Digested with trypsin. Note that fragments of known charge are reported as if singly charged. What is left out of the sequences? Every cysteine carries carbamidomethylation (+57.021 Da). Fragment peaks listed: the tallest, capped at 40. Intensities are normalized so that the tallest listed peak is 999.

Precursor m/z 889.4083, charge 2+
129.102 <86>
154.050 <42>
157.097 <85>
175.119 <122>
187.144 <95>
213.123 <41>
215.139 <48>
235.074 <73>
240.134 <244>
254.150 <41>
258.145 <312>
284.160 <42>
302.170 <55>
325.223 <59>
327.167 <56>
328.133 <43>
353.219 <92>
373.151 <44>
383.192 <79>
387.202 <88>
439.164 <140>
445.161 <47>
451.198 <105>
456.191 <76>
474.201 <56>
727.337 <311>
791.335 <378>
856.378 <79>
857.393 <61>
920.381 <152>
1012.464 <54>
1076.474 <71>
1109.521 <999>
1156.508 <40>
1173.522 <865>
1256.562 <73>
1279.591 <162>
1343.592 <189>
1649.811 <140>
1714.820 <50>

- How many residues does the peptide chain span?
  16 residues in total.

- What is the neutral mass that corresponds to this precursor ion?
  Evaluating 2 × (m/z − 1.00728) gives 1776.802 Da.

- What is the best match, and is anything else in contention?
  GVTISM(ox)PGVEPQDM(ox)ER (prob. 99%)

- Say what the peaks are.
  129.102 a2 | 157.097 b2 | 175.119 y1 | 187.144 int TI-CO | 215.139 int TI | 235.074 int SM(ox) | 240.134 b3-H2O | 254.150 int PGV | 258.145 b3 | 284.160 int TIS-H2O | 302.170 int TIS | 353.219 b4-H2O | 383.192 int PGVE | 387.202 y3-CH4SO | 451.198 y3 | 727.337 y6-CH4SO | 791.335 y6 | 856.378 y7-CH4SO | 920.381 y7 | 1012.464 y9-CH4SO | 1076.474 y9 | 1109.521 y10-CH4SO | 1173.522 y10 | 1256.562 y11-CH4SO | 1343.592 y12-CH4SO

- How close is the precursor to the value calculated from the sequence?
  The m/z calculates to 889.4084, so the error is -0.1 ppm.